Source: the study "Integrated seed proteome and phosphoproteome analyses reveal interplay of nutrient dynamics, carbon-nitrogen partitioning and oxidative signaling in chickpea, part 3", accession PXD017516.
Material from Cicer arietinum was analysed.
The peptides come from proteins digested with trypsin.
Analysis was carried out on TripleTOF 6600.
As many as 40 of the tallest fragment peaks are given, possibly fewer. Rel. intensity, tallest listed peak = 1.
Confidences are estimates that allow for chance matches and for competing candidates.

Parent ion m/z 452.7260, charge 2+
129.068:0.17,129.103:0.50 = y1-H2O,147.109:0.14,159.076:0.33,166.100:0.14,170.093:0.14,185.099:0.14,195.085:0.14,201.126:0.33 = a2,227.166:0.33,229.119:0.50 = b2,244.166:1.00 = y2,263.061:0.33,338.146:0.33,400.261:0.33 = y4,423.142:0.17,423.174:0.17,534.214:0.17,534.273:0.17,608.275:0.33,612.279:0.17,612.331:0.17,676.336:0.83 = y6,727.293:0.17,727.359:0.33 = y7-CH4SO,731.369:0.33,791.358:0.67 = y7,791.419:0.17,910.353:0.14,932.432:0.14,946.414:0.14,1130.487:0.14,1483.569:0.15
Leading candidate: LDM[+15.9949]EGVPK (secure, 98%)
Elemental formula: C38H65N9O14S; Mass error: +0.3 ppm; Matched intensity: 48%; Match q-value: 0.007; Species: Cicer arietinum; Measured neutral mass: 903.437 Da; Order not fixed by the main ion series: M3-E4, G5-V6, P7-K8